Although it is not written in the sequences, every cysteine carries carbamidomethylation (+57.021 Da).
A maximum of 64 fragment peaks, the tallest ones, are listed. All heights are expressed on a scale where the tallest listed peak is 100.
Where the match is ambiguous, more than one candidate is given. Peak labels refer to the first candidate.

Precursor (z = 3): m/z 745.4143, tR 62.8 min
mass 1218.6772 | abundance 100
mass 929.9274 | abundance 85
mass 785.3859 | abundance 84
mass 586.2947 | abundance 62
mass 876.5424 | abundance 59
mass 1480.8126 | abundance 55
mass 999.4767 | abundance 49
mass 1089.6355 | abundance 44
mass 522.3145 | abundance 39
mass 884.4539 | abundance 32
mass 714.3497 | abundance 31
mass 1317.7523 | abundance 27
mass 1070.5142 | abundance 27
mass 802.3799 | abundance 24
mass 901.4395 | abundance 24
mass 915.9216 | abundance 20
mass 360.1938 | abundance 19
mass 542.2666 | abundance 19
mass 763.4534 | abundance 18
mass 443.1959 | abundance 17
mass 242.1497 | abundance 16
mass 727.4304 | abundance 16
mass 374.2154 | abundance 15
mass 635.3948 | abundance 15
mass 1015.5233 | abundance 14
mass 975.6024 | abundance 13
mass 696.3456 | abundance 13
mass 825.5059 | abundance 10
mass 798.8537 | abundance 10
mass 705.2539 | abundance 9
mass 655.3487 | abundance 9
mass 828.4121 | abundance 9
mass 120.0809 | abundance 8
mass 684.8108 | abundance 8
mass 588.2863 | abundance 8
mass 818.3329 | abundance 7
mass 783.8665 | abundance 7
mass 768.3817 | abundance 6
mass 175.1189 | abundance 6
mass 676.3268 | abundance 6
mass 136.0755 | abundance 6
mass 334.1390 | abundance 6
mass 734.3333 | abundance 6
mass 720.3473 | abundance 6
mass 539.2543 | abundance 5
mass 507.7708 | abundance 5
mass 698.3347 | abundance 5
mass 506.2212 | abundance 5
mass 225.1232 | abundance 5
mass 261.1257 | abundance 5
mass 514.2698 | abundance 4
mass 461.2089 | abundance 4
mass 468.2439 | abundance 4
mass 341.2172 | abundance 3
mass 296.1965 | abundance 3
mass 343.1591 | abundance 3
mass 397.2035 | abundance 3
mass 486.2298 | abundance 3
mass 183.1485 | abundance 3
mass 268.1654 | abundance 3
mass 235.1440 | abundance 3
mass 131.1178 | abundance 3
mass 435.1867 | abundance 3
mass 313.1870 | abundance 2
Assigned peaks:
175.1189,y_1 +R
522.3145,y_4 +PLH
635.3948,y_5 +L
763.4534,y_6 +Q
876.5424,y_7 +L
975.6024,y_8 +V
1089.6355,y_9 +N
1218.6772,y_10 +E
1317.7523,y_11 +V
1480.8126,y_12 +Y
242.1497,b_2 +LQ
341.2172,b_3 +V
225.1232,b_2-17
313.1870,int VAAA
343.1591,int VEN
435.1867,int AAEY
506.2212,int YVEN
136.0755,immonium Y
Proposed peptide: LQVAAAAEYVENVLQLPLHR - 99%
Formula: C101H164N28O29
Theoretical neutral mass: 2233.2219 Da
Mass error: -0.4 ppm
Share of listed intensity explained: 37%
Bonds covered: 12 of 19
Protein: C2 Aida-type domain-containing protein (PPAR00522_LOCUS1287, A0A7S0UKK5)
Position in protein: 34-53

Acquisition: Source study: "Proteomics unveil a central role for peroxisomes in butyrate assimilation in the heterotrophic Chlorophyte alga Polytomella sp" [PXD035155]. The material is from Polytomella sp. SAG 198.80. Recorded for this sample: strain: SAG 198.80; material: cells; medium: HBP medium with butyrate (1 gC/L); time: exponential growth phase. Digest: trypsin. Data acquired on Q Exactive HF.